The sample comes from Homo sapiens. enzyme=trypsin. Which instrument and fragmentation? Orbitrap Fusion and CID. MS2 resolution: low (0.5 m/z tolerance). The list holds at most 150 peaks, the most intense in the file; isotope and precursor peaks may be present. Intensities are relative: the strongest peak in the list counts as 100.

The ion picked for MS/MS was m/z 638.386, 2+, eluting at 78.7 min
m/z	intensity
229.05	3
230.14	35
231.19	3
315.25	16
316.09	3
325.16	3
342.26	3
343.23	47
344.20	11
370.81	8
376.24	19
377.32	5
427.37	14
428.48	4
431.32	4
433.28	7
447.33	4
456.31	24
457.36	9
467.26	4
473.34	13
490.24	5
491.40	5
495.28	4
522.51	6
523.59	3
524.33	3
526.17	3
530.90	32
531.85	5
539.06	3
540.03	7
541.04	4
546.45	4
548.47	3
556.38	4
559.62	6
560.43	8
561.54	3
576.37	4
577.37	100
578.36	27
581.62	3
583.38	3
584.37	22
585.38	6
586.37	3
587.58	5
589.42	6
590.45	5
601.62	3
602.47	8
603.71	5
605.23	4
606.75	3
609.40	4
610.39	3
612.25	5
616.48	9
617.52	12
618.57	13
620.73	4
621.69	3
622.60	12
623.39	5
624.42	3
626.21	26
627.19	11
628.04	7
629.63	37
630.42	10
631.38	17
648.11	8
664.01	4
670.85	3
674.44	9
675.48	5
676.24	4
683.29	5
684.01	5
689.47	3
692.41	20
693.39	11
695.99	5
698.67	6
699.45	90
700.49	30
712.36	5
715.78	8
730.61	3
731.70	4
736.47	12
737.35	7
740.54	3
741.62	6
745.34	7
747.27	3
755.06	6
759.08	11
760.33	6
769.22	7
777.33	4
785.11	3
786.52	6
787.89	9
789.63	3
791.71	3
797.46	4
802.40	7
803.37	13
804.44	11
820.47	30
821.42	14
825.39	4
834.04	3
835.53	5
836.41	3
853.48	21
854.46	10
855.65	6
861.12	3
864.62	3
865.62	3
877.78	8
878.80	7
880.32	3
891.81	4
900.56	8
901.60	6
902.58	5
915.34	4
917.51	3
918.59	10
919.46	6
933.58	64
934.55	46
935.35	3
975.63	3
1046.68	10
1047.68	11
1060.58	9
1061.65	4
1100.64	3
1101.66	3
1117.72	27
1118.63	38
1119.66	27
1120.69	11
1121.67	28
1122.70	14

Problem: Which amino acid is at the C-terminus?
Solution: Lysine, symbol K.

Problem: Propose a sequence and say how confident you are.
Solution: [TMT6plex]-IIQDSNK[TMT6plex] (high, 85%); else [TMT6plex]-LLQDSNK[TMT6plex] (very low, 15%)
The I/L forms fit the peaks equally well.

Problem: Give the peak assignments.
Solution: y3 at 577.37, b4 at 699.45, y6 at 933.58, b1 at 343.23, y6 M+1 at 934.55, prec-18(2+) at 629.63, b4 M+1 at 700.49, y5 at 820.47, y3 M+1 at 578.36, b2 at 456.31, b3 at 584.37, y4 at 692.41, y1 at 376.24, a1 at 315.25, y5 M+1 at 821.42, y2-17 at 473.34, y4 M+1 at 693.39, b2 M+1 at 457.36, b6 at 900.56, y5-18 at 802.40, b3 M+1 at 585.38, b5 at 786.52, b6 M+1 at 901.60, y2 at 490.24, y1 M+1 at 377.32, a3 at 556.38

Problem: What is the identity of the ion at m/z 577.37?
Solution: Ion: y3. m/z: 577.37. Corresponds to the last 3 residues (SNK), charge 1+.

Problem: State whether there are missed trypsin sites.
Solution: Missed sites: 0.

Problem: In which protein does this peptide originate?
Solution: Dedicator of cytokinesis protein 10 (DOCK10, Q96BY6), residues 1928 to 1934 (not unique: other genes encoding it, 1).